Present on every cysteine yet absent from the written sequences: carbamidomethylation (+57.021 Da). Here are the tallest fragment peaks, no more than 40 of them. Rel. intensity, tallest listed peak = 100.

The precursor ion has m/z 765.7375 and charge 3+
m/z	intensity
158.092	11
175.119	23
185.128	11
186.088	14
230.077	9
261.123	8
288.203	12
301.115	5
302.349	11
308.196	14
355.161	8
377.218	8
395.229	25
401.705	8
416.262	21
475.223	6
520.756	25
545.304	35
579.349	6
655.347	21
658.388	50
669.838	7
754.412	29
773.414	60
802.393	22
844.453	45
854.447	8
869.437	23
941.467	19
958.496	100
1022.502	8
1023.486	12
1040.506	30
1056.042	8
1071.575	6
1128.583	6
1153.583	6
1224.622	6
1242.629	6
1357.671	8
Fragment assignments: y1 175.12, y2 288.20, y3 416.26, y4 545.30, y5 658.39, y6 773.41, y7 844.45, y8 958.50, y9 1071.58, y12 1357.67, y19^2+ 1056.04, b2 185.13, b6 579.35, b12 1224.62, y1-17 158.09, y8-17 941.47, int. NA 186.09, int. DN 230.08, int. PY 261.12, int. NAD 301.12, int. LPP 308.20, int. PPLS 395.23, int. PPLSPY 655.35
Best candidate: ALPPLSPYVDNGLNADLEQLR
Estimated probability: 0.99
Not ruled out: none in contention
Molecular formula: C102H163N27O33
Monoisotopic mass: 2294.1907 Da
Share of listed intensity explained: 70%
Bond coverage: 12 of 20
Precursor neutral mass: 2294.191 Da

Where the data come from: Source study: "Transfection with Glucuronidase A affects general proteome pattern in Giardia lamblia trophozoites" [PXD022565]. Material from Giardia duodenalis assemblage B was analysed. Digestion protease: trypsin. Spectra were recorded on Q Exactive HF using HCD fragmentation.